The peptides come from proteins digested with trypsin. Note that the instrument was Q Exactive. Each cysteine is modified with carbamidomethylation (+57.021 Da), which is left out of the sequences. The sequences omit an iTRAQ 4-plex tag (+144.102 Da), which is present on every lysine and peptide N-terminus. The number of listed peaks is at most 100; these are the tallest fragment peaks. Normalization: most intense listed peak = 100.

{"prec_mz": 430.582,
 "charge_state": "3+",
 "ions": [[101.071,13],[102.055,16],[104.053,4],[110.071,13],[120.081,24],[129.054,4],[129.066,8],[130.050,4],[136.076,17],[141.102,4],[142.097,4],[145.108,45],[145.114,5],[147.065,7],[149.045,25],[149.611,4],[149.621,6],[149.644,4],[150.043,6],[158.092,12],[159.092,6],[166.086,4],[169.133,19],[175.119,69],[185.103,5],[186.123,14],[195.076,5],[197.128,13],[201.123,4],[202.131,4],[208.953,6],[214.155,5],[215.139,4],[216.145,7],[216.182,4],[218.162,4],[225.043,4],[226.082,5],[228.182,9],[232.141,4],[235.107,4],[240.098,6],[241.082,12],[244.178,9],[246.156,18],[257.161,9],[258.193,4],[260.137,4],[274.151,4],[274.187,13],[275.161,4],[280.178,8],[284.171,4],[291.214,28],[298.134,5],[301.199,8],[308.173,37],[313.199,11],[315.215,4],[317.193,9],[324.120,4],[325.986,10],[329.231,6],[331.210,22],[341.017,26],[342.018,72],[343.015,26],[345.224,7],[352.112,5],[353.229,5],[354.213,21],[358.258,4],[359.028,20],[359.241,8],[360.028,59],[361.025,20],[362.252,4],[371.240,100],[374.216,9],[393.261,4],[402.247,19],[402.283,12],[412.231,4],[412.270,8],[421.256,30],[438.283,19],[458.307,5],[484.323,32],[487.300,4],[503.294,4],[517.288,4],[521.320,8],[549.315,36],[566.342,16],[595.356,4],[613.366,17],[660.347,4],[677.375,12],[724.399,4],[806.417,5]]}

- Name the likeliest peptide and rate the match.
  YLQQELPVR
Probability correct: 99%

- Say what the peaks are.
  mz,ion
101.071,imm. Q
102.055,imm. E
136.076,imm. Y
145.108,whole tag
158.092,y1-NH3
175.119,y1
186.123,y3²⁺
257.161,y2-NH3
274.187,y2
280.178,a1
308.173,b1
353.229,y3-H2O
354.213,y3-NH3
371.240,y3
393.261,a2
421.256,b2
484.323,y4
521.320,a3
549.315,b3
595.356,y5-H2O
613.366,y5
660.347,b4-NH3
677.375,b4
724.399,y6-NH3
806.417,b5

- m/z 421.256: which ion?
  Identity of m/z 421.256: b2 - the first 2 residues (YL), charge 1+.

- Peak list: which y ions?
  y1, y2, y3, y4 and y5.

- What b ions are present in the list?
  b1, b2, b3, b4 and b5.

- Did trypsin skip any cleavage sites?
  None.